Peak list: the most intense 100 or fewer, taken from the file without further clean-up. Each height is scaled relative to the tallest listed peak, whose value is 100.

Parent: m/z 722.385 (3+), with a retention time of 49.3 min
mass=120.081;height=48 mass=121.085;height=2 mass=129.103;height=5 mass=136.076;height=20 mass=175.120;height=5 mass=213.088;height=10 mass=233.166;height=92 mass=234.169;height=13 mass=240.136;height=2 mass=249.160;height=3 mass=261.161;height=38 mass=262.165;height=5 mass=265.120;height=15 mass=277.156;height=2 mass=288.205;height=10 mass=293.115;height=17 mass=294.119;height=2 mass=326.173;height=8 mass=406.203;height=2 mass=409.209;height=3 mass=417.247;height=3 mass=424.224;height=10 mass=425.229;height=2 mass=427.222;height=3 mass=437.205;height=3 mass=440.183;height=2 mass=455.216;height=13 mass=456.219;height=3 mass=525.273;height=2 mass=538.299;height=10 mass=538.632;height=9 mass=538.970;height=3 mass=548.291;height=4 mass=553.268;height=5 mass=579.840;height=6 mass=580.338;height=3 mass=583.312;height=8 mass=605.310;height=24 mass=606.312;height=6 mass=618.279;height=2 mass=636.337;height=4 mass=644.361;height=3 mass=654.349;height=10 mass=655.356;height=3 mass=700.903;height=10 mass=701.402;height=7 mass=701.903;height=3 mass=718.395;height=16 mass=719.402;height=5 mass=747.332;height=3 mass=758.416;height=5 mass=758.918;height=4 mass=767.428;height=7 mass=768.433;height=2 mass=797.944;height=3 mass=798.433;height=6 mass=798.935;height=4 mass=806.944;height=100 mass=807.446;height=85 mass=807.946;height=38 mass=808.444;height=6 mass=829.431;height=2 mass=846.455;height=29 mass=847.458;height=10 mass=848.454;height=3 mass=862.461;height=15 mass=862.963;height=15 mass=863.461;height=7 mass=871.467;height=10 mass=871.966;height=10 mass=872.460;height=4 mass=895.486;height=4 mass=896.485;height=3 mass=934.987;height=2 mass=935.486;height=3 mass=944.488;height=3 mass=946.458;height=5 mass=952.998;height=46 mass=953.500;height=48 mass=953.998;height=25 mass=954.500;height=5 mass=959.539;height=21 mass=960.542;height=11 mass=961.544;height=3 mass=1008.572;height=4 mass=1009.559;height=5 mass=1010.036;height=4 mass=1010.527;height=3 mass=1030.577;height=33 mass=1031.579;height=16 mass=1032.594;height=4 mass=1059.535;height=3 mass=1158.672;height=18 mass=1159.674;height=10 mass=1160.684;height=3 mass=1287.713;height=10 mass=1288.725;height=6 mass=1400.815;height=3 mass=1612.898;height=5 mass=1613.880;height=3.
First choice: FIYEPDLEKAIQLGMELR 0.99
Molecular formula: C99H157N23O29S
Theoretical neutral mass: 2164.1238 Da
Share of listed intensity explained: 91%
Bond coverage: 16 of 17
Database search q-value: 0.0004
Measured neutral mass: 2164.133 Da
Residues whose order the peaks leave open: F1-I2
Annotation:
* 120.08 = F immonium
* 121.09 = F immonium iso1
* 136.08 = Y immonium
* 175.12 = y1
* 213.09 = internal-PD
* 233.17 = a2
* 234.17 = a2 iso1
* 249.16 = internal-IY-CO
* 261.16 = b2
* 262.17 = b2 iso1
* 265.12 = internal-YE-CO
* 277.16 = internal-IY
* 288.21 = y2
* 293.12 = internal-YE
* 294.12 = internal-YE iso1
* 326.17 = internal-PDL
* 417.25 = y3
* 424.22 = b3
* 425.23 = b3 iso1
* 455.22 = internal-EPDL
* 456.22 = internal-EPDL iso1
* 525.27 = a4
* 548.29 = y4
* 553.27 = b4
* 579.84 = y10++
* 580.34 = y10++ iso1
* 583.31 = internal-PDLEK
* 605.31 = y5
* 606.31 = y5 iso1
* 644.36 = y11++
* 654.35 = internal-PDLEKA
* 655.36 = internal-PDLEKA iso1
* 700.90 = y12++
* 701.40 = y12++ iso1
* 701.90 = y12++ iso2
* 718.40 = y6
* 719.40 = y6 iso1
* 747.33 = b6-H2O
* 758.42 = y13++
* 758.92 = y13++ iso1
* 797.94 = y14-H2O++
* 798.43 = y14-NH3++
* 798.94 = y14-NH3++ iso1
* 806.94 = y14++
* 807.45 = y14++ iso1
* 807.95 = y14++ iso2
* 808.44 = y14++ iso3
* 829.43 = y7-NH3
* 846.46 = y7
* 847.46 = y7 iso1
* 848.45 = y7 iso2
* 862.46 = y15-H2O++
* 862.96 = y15-H2O++ iso1
* 863.46 = y15-H2O++ iso2
* 871.47 = y15++
* 871.97 = y15++ iso1
* 872.46 = y15++ iso2
* 944.49 = y16-NH3++
* 953.00 = y16++
* 953.50 = y16++ iso1
* 954.00 = y16++ iso2
* 954.50 = y16++ iso3
* 959.54 = y8
* 960.54 = y8 iso1
* 961.54 = y8 iso2
* 1030.58 = y9
* 1031.58 = y9 iso1
* 1158.67 = y10
* 1159.67 = y10 iso1
* 1160.68 = y10 iso2
* 1287.71 = y11
* 1288.73 = y11 iso1

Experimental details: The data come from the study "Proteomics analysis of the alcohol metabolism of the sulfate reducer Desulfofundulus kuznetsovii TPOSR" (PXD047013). Species sampled: Desulfofundulus sp. TPOSR. Sample conditions: strain: TPOSR (DSM 110707); genome: GCF_011393055.1; material: cells; treatment: methanol (20 mM) as electron donor; time: mid-exponential phase. The enzyme used for digestion was trypsin. The peptide ions were fragmented by HCD; the mass spectrometer was Orbitrap Exploris 480.